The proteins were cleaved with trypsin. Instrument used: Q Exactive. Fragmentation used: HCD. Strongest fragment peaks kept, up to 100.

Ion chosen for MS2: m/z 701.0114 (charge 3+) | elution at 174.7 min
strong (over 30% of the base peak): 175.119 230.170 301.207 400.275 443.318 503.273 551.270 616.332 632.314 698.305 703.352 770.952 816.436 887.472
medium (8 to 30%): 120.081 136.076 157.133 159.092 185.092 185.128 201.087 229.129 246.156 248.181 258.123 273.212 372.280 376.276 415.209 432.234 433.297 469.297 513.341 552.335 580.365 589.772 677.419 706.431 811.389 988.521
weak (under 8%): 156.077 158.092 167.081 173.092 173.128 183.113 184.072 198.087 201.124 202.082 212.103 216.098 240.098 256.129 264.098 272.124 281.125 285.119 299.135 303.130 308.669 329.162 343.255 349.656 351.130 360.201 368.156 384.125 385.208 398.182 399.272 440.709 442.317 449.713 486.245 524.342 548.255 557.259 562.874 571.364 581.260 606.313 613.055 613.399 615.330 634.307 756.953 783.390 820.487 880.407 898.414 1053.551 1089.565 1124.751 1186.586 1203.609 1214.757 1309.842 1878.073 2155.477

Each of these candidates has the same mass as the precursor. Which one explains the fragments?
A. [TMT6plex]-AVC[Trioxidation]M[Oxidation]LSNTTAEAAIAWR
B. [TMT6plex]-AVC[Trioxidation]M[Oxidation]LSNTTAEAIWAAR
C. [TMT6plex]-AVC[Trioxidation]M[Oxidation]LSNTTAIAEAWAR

Answer: C

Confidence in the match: 0.90
Annotated peaks:
y1: 175.119
y2: 246.156
y3: 432.234
y4: 503.273
y5: 632.314
y6: 703.352
y7: 816.436
y8: 887.472
y9: 988.521
y10: 1089.565
y11: 1203.609
b1: 301.207
b2: 400.275
b3: 551.270
b4: 698.305
b5: 811.389
b6: 898.414
y1-NH3: 158.092
y2-NH3: 229.129
y3-NH3: 415.209
y4-NH3: 486.245
y11-NH3: 1186.586
b4-CH4SO: 634.307
b6-H2O: 880.407
a1: 273.212
a2: 372.280
a5: 783.390
int AI-CO: 157.133
int TA: 173.092
int LS-CO: 173.128
int LS-H2O: 183.113
int SN-H2O: 184.072
int AI: 185.128
int NT-H2O: 198.087
int AE: 201.087
int LS: 201.124
int SN: 202.082
int NT: 216.098
int AW: 258.123
int AEA: 272.124
int SNT-H2O: 285.119
int SNT: 303.130
int AWA: 329.162
int AIAE: 385.208
W immonium: 159.092
whole tag: 230.170